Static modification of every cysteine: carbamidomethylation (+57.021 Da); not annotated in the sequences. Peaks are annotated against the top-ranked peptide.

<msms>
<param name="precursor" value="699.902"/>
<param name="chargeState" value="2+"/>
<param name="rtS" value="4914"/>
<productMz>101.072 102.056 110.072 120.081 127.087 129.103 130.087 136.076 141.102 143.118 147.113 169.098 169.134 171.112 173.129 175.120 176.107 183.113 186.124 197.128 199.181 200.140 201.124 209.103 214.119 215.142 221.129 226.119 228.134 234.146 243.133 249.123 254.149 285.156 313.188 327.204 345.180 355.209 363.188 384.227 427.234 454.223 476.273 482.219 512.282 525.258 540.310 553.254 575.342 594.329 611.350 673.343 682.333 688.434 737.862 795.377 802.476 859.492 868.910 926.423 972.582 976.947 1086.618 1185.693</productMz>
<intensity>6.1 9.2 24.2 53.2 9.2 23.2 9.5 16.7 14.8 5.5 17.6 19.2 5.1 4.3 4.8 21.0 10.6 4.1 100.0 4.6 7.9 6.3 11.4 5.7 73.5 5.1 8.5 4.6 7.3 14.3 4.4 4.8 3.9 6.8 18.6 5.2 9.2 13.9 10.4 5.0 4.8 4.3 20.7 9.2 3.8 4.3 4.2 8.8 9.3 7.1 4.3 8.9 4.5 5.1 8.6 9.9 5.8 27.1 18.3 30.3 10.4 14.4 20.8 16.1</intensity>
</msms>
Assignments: 147.113: y1 +K; 234.146: y2 +S; 363.188: y3 +E; 476.273: y4 +I; 575.342: y5 +V; 688.434: y6 +L; 802.476: y7 +N; 859.492: y8 +G; 972.582: y9 +L; 1086.618: y10 +N; 1185.693: y11 +V; 214.119: b2 +NV; 313.188: b3 +V; 427.234: b4 +N; 540.310: b5 +L; 129.103: y1-H2O; 130.087: y1-NH3; 345.180: y3-H2O; 186.124: a2; 143.118: int LG-CO; 171.112: int LG; 200.140: int NL-CO; 228.134: int NL; 243.133: int IE; 285.156: int NLG; 327.204: int VNL; 384.227: int VNLG; 102.056: immonium E
Possible peptides:
1. NVVNLGNLVIESK, probability 99%
Chemical formula: C61H107N17O20
Theoretical neutral mass: 1397.7878 Da
Backbone bonds with an ion: 11 of 12
Protein match: E3 ubiquitin-protein ligase TRIM33 (TRIM33, Q9UPN9)
Position in protein: 469-481
Taxon: Homo sapiens
Stretches of unproven order: N1-V2

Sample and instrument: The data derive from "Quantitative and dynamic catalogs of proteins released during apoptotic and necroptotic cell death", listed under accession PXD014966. Organism: Homo sapiens. Recorded for this sample: time: 7 h; method: label-free. Protease used: trypsin. The fragments were produced by HCD.